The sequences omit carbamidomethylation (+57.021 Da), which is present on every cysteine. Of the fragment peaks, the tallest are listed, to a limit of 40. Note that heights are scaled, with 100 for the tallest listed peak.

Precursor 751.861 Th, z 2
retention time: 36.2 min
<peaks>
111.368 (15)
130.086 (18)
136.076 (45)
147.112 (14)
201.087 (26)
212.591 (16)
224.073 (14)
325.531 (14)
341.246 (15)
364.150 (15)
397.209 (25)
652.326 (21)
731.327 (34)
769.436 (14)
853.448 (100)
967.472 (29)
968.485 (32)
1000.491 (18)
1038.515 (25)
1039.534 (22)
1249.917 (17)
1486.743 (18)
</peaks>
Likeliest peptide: EAYTANPEHETLK
Est. probability: 99%
Modifications: none; Calculated mass: 1501.7049 Da; Explained intensity: 50%; Bonds covered: 6 of 12; Organism: Bacillus atrophaeus; Precursor neutral mass: 1501.707 Da; Order taken from the database: E1-A2, P7-L12
Peak assignments:
<peaks>
111.368 (15) = ?
130.086 (18) = y1-NH3
136.076 (45) = imm(Y)
147.112 (14) = y1
201.087 (26) = b2
212.591 (16) = ?
224.073 (14) = ?
325.531 (14) = ?
341.246 (15) = ?
364.150 (15) = b3
397.209 (25) = ?
652.326 (21) = ?
731.327 (34) = ?
769.436 (14) = ?
853.448 (100) = y7
967.472 (29) = y8
968.485 (32) = ?
1000.491 (18) = ?
1038.515 (25) = y9
1039.534 (22) = ?
1249.917 (17) = ?
1486.743 (18) = ?
</peaks>

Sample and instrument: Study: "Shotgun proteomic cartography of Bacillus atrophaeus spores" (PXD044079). Sample origin: Bacillus atrophaeus ATCC 9372. Proteolysis was carried out with trypsin. Acquisition was done on Q Exactive HF.